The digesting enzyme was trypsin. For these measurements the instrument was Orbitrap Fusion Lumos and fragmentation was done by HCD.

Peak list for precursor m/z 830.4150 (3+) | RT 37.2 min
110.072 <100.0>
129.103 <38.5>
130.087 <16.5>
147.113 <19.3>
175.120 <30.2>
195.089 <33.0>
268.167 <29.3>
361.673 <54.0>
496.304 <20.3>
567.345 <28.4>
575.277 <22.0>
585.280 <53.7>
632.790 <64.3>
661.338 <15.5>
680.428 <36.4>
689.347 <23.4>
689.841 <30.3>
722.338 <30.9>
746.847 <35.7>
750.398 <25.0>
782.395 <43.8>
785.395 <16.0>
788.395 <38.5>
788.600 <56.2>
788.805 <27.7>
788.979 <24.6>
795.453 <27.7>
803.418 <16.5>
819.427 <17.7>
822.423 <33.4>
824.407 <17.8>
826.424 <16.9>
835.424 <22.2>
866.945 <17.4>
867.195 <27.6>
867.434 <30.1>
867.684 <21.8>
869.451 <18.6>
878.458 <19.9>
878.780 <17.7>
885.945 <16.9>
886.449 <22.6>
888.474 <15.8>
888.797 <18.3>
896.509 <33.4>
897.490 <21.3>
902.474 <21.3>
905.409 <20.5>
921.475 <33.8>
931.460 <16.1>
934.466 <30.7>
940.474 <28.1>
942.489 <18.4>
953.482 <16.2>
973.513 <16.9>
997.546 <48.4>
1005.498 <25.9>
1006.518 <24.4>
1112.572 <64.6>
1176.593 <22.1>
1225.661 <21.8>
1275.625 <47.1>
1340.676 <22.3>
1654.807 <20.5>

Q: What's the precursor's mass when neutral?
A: The neutral mass is 2488.223 Da, from (m/z − 1.00728) × 3.

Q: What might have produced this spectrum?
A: HGAYGVHLGQEDLDTTDLAAIHR
Probability correct: 0.99

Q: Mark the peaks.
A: 110.072 [imm. H], 175.120 [y1], 195.089 [b2], 361.673 [b7 2+], 496.304 [y4], 567.345 [y5], 575.277 [b11 2+], 585.280 [b6], 632.790 [b12 2+], 680.428 [y6], 722.338 [b7], 746.847 [b14 2+], 795.453 [y7], 824.407 [precursor-H2O 3+], 835.424 [b8], 896.509 [y8], 905.409 [b17 2+], 997.546 [y9], 1112.572 [y10], 1176.593 [y22 2+], 1225.661 [y11], 1340.676 [y12], 1654.807 [y15]